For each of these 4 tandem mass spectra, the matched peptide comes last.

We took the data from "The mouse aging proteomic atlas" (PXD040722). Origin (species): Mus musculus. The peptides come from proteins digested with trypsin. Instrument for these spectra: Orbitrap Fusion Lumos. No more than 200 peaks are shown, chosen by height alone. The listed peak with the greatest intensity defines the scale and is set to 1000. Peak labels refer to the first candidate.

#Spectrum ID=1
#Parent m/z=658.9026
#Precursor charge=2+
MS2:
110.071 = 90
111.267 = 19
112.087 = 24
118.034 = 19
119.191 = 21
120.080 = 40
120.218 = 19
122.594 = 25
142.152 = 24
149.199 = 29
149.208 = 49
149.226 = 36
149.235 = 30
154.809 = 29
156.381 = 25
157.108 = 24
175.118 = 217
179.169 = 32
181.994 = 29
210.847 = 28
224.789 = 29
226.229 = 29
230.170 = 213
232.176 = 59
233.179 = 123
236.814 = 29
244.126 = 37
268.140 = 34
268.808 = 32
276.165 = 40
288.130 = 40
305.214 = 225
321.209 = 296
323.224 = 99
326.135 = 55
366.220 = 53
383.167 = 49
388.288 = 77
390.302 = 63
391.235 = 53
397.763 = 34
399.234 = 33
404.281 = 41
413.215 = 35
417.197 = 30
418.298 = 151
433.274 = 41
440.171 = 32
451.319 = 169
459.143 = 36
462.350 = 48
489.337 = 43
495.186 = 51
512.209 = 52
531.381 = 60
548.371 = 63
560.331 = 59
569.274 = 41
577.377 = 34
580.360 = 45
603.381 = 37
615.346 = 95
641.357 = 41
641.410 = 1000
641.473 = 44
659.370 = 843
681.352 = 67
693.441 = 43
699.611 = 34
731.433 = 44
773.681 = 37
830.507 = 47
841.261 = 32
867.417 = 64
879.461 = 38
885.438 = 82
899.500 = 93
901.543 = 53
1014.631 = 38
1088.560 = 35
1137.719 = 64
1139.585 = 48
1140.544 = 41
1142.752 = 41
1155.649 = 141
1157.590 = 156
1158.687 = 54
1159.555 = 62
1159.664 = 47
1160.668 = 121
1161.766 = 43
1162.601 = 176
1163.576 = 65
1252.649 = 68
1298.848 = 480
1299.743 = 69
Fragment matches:
- y1, 175.118
- y8, 899.500
- b1, 418.298
- b2, 489.337
- b3, 603.381
- b4, 731.433
- b5, 830.507
- b6, 901.543
- b7, 1014.631
- y1-H2O, 157.108
- y3-NH3, 399.234
- a1, 390.302
- imm. R-NH3, 112.087
- whole tag, 305.214
Proposed peptides:
1. [+304.2071]-IANQVAIQR 0.90
Molecular formula: C51[13C]7H102N16[15N]2O16 | Calculated mass: 1315.7897 Da | Precursor mass error: +0.7 ppm | Protein match: Bromodomain-containing protein 1 (Brd1, G5E8P1) | Location: 460-468

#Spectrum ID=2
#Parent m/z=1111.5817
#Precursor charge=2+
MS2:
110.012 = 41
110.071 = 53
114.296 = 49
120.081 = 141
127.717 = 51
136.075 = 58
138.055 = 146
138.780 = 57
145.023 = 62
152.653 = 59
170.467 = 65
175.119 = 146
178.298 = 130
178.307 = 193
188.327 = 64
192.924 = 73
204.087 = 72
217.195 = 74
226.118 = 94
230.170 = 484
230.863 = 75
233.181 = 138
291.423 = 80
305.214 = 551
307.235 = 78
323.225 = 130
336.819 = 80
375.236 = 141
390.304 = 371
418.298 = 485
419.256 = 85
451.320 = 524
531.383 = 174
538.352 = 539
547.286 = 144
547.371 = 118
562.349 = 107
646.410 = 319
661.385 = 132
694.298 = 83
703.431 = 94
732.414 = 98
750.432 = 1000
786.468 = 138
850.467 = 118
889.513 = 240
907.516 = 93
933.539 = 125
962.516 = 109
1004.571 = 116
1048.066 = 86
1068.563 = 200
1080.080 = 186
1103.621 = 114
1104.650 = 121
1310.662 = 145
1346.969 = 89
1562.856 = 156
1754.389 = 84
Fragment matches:
- y1, 451.320
- y2, 538.352
- y4, 750.432
- b1, 418.298
- b2, 531.383
- b3, 646.410
- b4, 703.431
- b5, 850.467
- b7, 1068.563
- b5-CH4SO, 786.468
- b6-CH4SO, 933.539
- b7-CH4SO, 1004.571
- a1, 390.304
- imm. F, 120.081
- whole tag, 305.214
Proposed peptides:
1. [+304.2071]-ILDGM[+15.9949]FAVC[+45.9877]GVPDSK[+304.2071] 0.90
Protein match: Histidine--tRNA ligase, cytoplasmic (Hars1, Q61035) | Location: 216-230

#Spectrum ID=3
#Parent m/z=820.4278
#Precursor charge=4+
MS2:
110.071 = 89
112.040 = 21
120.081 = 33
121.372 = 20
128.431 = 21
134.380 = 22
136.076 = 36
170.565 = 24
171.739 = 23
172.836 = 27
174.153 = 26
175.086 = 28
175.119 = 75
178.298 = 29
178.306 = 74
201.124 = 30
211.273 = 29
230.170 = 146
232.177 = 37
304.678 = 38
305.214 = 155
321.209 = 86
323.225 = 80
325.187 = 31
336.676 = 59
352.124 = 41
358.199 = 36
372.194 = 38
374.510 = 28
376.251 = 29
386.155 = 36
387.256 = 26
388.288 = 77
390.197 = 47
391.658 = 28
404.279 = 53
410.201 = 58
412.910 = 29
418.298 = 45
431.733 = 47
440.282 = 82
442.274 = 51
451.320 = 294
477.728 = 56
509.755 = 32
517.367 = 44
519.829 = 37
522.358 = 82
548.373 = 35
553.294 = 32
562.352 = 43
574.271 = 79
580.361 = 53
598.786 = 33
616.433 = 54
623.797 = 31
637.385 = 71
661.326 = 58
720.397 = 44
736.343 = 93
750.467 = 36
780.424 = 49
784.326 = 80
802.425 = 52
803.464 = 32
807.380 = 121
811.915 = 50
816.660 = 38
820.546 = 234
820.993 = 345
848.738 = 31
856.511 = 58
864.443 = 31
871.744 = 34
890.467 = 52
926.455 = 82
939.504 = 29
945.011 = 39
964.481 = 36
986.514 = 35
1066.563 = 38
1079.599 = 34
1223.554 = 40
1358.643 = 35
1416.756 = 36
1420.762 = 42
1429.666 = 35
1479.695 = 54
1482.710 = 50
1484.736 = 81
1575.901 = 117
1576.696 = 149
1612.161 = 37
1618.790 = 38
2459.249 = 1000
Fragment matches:
- y1, 451.320
- y2, 522.358
- y3, 637.385
- y4, 750.467
- y7, 1079.599
- b1, 442.274
- b3, 736.343
- b4, 807.380
- b5^2, 477.728
- b7^2, 598.786
- imm. H, 110.071
- imm. F, 120.081
- whole tag, 305.214
Proposed peptides:
1. [+304.2071]-HM[+15.9949]M[+15.9949]AFIEQEANEK[+304.2071]AEEIDAK[+304.2071] 0.99
Molecular formula: C123[13C]21H231N29[15N]6O46S2 | Calculated mass: 3277.6781 Da | Precursor mass error: +1.2 ppm

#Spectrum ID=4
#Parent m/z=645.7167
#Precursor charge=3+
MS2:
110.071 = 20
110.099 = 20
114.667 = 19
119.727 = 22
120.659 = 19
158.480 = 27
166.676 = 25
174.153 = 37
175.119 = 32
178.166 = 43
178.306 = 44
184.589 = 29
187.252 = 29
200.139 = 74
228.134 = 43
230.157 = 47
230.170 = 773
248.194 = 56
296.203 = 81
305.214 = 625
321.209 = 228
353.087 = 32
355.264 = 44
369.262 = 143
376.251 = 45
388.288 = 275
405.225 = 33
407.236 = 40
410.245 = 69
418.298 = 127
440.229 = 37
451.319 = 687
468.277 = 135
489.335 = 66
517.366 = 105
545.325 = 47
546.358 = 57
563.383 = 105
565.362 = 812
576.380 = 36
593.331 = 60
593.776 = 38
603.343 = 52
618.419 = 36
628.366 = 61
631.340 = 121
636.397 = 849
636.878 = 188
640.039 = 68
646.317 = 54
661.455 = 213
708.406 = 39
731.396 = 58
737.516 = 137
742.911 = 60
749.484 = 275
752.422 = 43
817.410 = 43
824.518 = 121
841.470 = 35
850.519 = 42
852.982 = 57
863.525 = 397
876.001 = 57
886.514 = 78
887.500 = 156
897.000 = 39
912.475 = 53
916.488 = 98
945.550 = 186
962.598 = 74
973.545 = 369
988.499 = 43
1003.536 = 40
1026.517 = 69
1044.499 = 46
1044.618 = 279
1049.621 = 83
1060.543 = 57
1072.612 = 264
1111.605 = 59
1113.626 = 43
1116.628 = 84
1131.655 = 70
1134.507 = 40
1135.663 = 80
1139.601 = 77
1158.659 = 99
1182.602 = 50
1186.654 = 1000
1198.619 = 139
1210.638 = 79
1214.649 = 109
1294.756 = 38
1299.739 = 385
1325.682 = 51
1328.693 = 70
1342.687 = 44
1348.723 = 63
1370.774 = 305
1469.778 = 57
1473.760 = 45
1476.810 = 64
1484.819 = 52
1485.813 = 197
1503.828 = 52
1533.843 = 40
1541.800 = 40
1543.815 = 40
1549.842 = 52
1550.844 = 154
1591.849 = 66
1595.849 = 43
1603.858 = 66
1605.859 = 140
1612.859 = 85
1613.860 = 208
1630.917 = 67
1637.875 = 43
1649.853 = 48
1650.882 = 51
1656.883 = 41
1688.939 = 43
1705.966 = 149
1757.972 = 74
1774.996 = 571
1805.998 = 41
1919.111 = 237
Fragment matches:
- y1, 451.319
- y2, 565.362
- y3, 636.397
- y4, 749.484
- y5, 863.525
- y6, 962.598
- y7, 1049.621
- y8, 1198.619
- b1, 737.516
- b1^2, 369.262
- b2, 886.514
- b3, 973.545
- b4, 1072.612
- b5, 1186.654
- b6, 1299.739
- b7, 1370.774
- b8, 1484.819
- b8^2, 742.911
- a3, 945.550
- a4, 1044.618
- a5, 1158.659
- precursor-NH3^3, 640.039
- int NL-CO, 200.139
- int NL, 228.134
- whole tag, 305.214
Proposed peptides:
1. [+304.2071]-K[+304.2071]C[+45.9877]SVNLANK[+304.2071] 0.90
Protein match: Four and a half LIM domains protein 1 (Fhl1, P97447) | Location: 254-262